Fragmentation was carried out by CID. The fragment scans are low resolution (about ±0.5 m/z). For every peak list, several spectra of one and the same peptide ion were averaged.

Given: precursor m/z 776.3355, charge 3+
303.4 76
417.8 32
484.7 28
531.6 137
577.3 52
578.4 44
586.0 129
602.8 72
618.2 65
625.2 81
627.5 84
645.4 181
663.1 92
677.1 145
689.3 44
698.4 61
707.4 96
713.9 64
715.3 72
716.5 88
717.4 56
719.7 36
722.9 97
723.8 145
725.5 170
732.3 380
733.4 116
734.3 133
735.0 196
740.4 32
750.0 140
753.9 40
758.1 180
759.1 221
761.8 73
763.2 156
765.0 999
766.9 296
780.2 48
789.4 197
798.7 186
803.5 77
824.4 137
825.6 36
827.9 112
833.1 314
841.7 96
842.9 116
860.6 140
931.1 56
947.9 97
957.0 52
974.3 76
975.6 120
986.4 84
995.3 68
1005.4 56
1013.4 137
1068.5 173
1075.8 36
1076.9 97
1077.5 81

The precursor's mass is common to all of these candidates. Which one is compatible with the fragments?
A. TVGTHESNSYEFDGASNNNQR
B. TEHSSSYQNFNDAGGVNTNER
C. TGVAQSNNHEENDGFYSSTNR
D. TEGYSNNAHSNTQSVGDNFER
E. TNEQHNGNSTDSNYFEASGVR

Choose A, TVGTHESNSYEFDGASNNNQR. Matched b and y fragment ions: 17 for A, 5 for B, 4 for C, 5 for D and 5 for E.

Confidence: very strong, 99%
Annotation:
ion	m/z
y2	303.4
y4	531.6
y5-H2O	627.5
y5	645.4
b12²⁺	677.1
b13-H2O²⁺	725.5
y6	732.3
y6+i	733.4
b14²⁺	763.2
b15²⁺	798.7
y7	803.5
b16-H2O²⁺	833.1
y8	860.6
y9	975.6
b19²⁺	1013.4